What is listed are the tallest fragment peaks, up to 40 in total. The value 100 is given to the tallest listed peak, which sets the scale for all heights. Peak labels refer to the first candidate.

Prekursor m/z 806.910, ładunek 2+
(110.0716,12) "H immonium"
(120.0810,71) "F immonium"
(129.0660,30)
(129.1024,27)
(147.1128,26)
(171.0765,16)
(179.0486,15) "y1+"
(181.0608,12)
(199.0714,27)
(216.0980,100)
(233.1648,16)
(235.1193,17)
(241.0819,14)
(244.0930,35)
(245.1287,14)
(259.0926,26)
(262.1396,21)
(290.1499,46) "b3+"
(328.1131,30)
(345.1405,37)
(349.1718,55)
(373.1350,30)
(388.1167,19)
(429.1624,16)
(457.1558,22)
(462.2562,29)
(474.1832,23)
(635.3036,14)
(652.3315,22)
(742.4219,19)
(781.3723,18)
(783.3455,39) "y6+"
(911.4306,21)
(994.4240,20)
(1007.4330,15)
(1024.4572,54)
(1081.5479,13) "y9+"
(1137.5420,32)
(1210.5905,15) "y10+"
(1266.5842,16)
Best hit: AAFIEAVKPHIQEC(cam)
Confidence: fairly high
Formula: C72H113N19O21S
Bonds covered: 5 of 13
Neutral mass: 1611.805 Da
Termini: one end was not made by the enzyme
Residues the ladder does not order: A1-F3, A6-K8, P9-E13

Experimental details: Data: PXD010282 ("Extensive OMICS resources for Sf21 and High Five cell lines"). The study covers Spodoptera frugiperda and Trichoplusia ni. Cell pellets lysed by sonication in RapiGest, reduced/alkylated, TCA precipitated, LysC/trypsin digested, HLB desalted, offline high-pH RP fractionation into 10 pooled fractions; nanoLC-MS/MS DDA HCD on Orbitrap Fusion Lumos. Enzyme used for proteolysis: trypsin. Peaks come from MaxQuant's processed lists, in which most multiply charged fragments are given as 1+.